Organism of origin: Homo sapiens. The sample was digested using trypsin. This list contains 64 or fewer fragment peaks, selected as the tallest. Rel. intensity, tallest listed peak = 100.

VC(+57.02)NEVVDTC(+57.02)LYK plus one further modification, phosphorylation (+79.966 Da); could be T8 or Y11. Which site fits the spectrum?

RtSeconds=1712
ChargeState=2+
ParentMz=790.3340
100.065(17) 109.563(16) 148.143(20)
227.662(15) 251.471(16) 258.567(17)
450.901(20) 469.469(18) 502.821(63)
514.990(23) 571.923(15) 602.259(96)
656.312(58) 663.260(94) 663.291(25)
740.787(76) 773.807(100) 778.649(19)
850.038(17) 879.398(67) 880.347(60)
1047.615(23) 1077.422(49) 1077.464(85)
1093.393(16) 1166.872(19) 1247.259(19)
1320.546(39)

ion(s): y4 at 663.260 and b9 at 1077.422 | fits: Y11 | does not fit: T8. Modification site Y11, peptide VC(+57.02)NEVVDTC(+57.02)LY(+79.97)K.

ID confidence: almost certain
Marked peaks:
602.259 → b5
663.260 → y4
1077.464 → y8
740.787 → y11++
1077.422 → b9
1320.546 → y10